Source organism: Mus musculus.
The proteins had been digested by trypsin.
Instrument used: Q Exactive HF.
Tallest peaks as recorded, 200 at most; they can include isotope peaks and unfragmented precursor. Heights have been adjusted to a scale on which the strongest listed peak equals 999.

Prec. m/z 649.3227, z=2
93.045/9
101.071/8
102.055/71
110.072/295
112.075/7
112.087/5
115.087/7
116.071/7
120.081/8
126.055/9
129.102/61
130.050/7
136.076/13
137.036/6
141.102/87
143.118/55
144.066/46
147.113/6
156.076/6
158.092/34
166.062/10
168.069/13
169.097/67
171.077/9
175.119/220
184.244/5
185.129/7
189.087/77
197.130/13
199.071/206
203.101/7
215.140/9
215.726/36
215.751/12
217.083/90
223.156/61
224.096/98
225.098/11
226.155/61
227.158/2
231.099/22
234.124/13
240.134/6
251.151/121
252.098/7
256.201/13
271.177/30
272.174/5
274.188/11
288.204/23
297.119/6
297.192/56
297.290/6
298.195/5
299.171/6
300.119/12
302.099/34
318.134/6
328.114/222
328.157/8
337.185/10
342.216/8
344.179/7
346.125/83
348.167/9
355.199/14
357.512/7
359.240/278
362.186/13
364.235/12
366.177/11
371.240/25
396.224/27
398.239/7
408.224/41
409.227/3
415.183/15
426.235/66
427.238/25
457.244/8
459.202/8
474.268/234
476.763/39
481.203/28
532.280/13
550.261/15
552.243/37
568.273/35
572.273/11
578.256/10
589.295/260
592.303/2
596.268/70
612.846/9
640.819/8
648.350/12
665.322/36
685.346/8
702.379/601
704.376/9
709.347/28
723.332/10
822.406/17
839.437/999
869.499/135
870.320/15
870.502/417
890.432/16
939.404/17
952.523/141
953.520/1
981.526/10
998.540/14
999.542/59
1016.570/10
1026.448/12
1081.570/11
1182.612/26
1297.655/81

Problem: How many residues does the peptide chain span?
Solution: 11 residues long.

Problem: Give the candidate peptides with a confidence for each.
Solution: DTQ[Deamidated]LHLDDALR (firm, 99%)

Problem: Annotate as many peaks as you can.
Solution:
- 110.072: immonium H
- 112.087: immonium R-NH3
- 158.092: y1-NH3
- 175.119: y1
- 185.129: AL internal
- 189.087: a2
- 199.071: b2-H2O
- 203.101: TQ[Deamidated]-CO internal
- 217.083: b2
- 223.156: LH-CO internal
- 231.099: TQ[Deamidated] internal
- 251.151: LH internal
- 271.177: y2-NH3
- 288.204: y2
- 302.099: DDA internal
- 328.114: b3-H2O
- 342.216: y3-NH3
- 344.179: TQ[Deamidated]L internal
- 346.125: b3
- 359.240: y3
- 364.235: LHL internal
- 366.177: HLD internal
- 415.183: LDDA internal
- 457.244: y4-NH3
- 474.268: y4
- 476.763: y8++
- 481.203: HLDD internal
- 532.280: y9-H2O++
- 568.273: a5
- 572.273: y5-NH3
- 578.256: b5-H2O
- 589.295: y5
- 596.268: b5
- 685.346: y6-NH3
- 702.379: y6
- 709.347: b6
- 822.406: y7-NH3
- 839.437: y7
- 939.404: b8
- 952.523: y8
- 953.520: y8 M+1
- 1081.570: y9
- 1182.612: y10

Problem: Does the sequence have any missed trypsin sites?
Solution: None were missed.